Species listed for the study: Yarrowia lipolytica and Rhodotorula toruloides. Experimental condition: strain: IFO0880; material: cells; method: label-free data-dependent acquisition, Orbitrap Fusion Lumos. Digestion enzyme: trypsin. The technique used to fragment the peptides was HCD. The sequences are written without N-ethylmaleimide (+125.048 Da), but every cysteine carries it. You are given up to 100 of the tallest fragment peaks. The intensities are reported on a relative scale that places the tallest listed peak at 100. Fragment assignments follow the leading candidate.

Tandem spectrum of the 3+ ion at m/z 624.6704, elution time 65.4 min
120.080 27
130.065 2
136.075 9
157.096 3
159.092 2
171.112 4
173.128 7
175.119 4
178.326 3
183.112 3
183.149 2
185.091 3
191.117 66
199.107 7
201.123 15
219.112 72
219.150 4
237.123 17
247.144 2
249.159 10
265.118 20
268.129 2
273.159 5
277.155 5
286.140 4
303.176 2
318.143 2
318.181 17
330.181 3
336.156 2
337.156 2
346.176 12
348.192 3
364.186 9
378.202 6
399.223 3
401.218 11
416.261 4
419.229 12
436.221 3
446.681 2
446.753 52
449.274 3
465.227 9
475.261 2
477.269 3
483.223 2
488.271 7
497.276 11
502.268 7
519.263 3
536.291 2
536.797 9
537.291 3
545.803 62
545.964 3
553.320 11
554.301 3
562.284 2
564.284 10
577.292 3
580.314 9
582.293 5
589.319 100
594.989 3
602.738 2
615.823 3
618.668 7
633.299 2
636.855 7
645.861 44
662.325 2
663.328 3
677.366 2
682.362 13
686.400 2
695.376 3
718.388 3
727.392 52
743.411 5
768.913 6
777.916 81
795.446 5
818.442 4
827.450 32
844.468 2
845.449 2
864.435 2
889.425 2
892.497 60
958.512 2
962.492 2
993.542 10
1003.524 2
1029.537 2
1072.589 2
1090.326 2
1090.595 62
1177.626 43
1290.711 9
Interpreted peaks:
imm. F	120.080
imm. Y	136.075
int(SP-CO)	157.096
int(PT-CO)	171.112
int(VT-CO)	173.128
y1	175.119
int(VT-H2O)	183.112
int(SP)	185.091
a2	191.117
int(PT)	199.107
int(VT)	201.123
b2	219.112
int(FV-CO)	219.150
int(TY-CO)	237.123
int(FV)	247.144
int(YI-CO)	249.159
int(TY)	265.118
int(SPT-H2O)	268.129
int(YI)	277.155
int(SPT)	286.140
b3	318.181
int(FVT-H2O)	330.181
int(VTY-H2O)	346.176
int(FVT)	348.192
int(VTY)	364.186
int(TYI)	378.202
int(ISPT)	399.223
b4-H2O	401.218
y3	416.261
b4	419.229
y7++	446.753
int(VTYI)	477.269
y8-H2O++	488.271
y8++	497.276
y4-NH3	536.291
y9-H2O++	536.797
y9-NH3++	537.291
y9++	545.803
y4	553.320
b5-H2O	564.284
y10-H2O++	580.314
b5	582.293
y10++	589.319
prec-H2O+++	618.668
y11-H2O++	636.855
y11++	645.861
b6-H2O	677.366
y5	682.362
b6	695.376
y12-H2O++	718.388
y12++	727.392
y13-H2O++	768.913
y13++	777.916
y6	795.446
y14-H2O++	818.442
y14++	827.450
y7	892.497
b9-H2O	962.492
y8	993.542
y9-H2O	1072.589
y9	1090.595
y10	1177.626
y11	1290.711
Proposed peptide: AFVTYISPTPIEHQLR (99%)
Modified residues: none; Error: -2.5 ppm; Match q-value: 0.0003; Neutral mass: 1870.989 Da